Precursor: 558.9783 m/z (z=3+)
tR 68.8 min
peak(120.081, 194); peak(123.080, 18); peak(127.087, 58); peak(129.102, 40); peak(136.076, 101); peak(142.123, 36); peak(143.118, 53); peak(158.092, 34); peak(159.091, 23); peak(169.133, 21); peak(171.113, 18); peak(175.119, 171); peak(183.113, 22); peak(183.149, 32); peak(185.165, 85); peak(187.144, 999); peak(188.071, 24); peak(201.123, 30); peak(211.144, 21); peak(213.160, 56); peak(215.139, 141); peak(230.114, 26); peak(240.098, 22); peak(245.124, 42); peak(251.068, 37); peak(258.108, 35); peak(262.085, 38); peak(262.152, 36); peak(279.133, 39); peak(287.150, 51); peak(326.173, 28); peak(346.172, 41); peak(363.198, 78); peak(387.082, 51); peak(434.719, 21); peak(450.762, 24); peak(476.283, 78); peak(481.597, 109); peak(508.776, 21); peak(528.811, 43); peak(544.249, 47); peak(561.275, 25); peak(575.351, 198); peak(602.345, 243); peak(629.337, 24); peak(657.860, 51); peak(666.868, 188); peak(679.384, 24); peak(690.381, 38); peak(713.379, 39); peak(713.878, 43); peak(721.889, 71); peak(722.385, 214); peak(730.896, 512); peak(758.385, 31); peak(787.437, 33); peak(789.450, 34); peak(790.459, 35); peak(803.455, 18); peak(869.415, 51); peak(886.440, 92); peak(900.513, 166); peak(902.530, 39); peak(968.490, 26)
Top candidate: TLQEFRPLDVLTSR, probability 99%
Formula: C74H123N21O23; Monoisotopic mass: 1673.9101 Da; Mass error: +1.8 ppm; Share of listed intensity explained: 76%; Cleavages seen: 13 of 13; From protein: NAD+ dependent glutamate dehydrogenase (PTSG_03508, F2U5T7); Position in protein: 999-1012; Measured neutral mass: 1673.913 Da
Marked peaks:
ion	m/z
F immonium	120.081
y1-NH3+	158.092
y1+	175.119
int. PL-CO	183.149
int. VL-CO	185.165
a2+	187.144
int. PL	211.144
int. VL	213.160
b2+	215.139
int. QE-CO	230.114
int. QE-H2O	240.098
y2-NH3+	245.124
int. QE	258.108
y2+	262.152
b3-NH3+	326.173
y3-NH3+	346.172
y3+	363.198
y8++	450.762
y4+	476.283
y9++	528.811
int. QEFR	561.275
y5+	575.351
y10++	602.345
y11-H2O++	657.860
y11++	666.868
y6+	690.381
y12-H2O++	721.889
y12-NH3++	722.385
y12++	730.896
b6-NH3+	758.385
y13++	787.437
y7+	803.455
y8+	900.513

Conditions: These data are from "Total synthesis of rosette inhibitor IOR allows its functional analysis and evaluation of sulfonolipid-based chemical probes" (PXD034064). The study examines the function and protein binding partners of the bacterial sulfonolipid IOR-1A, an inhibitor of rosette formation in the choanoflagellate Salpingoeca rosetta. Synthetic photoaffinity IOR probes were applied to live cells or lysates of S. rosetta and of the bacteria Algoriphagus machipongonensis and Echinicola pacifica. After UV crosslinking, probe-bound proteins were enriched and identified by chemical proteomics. Digestion enzyme: trypsin.